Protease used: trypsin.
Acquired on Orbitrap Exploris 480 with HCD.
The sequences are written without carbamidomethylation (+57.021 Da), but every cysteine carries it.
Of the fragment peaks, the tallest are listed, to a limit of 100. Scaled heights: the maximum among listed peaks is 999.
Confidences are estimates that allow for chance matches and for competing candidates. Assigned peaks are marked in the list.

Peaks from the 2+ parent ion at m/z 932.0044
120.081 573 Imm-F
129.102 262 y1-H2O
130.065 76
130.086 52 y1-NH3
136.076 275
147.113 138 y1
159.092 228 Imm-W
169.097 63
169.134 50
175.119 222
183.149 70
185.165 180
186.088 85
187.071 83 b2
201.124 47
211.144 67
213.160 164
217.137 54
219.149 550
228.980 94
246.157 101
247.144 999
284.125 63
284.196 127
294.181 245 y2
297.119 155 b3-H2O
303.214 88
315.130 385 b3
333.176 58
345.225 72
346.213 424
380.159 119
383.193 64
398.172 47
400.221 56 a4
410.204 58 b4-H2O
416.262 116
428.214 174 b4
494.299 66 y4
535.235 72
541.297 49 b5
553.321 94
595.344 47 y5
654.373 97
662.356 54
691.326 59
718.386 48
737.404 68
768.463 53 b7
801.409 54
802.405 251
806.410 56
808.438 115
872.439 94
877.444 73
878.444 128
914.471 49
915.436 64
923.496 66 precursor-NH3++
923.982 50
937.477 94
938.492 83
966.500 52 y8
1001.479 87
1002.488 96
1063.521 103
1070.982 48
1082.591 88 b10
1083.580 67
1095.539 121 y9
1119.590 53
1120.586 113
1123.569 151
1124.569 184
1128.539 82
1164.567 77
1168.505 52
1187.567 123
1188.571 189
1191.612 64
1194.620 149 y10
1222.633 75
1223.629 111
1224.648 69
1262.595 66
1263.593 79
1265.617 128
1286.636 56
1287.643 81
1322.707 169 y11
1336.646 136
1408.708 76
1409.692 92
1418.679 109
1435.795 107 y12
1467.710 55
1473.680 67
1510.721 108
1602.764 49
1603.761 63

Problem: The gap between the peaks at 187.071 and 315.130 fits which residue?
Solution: For a gap of 128.059, the match is glutamine (Q), with residue mass 128.059.

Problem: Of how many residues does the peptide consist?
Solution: 16 residues.

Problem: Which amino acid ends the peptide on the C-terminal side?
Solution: Lysine, i.e. K.

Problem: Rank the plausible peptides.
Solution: EGQIIKVENAWTTVFK
Conf.: 99%